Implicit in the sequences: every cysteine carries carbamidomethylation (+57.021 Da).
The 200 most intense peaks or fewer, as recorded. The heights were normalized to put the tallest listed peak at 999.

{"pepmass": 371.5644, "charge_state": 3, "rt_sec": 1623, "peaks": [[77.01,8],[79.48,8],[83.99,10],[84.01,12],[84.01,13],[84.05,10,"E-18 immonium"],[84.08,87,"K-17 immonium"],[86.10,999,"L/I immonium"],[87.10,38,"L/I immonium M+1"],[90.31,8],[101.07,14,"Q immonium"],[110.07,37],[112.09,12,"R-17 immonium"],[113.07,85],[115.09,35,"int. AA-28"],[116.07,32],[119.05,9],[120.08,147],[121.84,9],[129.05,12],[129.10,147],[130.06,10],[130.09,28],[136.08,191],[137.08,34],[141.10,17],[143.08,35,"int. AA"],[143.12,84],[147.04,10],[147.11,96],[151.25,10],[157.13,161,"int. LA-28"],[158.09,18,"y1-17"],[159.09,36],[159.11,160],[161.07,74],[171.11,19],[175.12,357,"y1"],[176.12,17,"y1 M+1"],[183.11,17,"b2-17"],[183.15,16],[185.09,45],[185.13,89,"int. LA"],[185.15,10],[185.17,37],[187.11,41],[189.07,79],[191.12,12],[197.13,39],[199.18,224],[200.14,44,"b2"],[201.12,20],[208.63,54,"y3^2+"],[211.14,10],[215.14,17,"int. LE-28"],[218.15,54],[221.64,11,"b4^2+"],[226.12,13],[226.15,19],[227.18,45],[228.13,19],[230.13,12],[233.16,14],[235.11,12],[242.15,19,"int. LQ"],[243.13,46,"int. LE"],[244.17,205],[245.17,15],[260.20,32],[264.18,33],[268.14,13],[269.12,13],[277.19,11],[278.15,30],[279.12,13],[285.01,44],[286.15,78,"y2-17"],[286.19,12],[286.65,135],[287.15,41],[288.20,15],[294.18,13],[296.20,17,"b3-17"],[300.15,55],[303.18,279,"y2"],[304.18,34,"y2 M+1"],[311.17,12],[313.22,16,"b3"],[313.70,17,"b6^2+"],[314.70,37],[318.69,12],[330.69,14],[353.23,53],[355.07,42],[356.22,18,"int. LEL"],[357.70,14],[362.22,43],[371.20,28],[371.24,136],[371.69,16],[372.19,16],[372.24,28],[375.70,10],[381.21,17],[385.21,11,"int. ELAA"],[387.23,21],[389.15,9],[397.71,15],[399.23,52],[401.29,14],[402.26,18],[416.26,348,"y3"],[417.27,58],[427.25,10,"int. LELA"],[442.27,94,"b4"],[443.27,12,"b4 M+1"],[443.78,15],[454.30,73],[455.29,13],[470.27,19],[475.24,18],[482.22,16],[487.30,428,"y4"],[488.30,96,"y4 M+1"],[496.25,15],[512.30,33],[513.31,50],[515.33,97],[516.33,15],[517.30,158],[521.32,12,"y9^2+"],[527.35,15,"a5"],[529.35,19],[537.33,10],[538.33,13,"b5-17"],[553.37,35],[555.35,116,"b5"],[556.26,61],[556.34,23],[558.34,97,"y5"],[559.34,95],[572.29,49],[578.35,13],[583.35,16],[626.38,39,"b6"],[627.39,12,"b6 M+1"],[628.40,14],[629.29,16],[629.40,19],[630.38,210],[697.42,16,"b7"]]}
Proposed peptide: AKLELAALQR
Estimated confidence: firm, 98%
Alternative assignments: none in contention
Modified residues: none
Calculated monoisotopic mass: 1111.6713 Da
Error: +0.0 ppm
Bonds covered: 9 of 9
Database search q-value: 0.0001
Protein match: Staphylococcal nuclease domain-containing protein 1 (PSYICH_LOCUS7864, A0A9P0CYG5)
Location: 504-513
Species: Psylliodes chrysocephalus

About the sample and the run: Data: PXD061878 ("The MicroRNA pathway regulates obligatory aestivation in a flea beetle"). The sample analysed here came from Psylliodes chrysocephalus. Sample conditions: material: whole body, adult females (pool of 4). The digest was prepared with trypsin. Fragmentation was carried out by HCD, with Q Exactive as the instrument.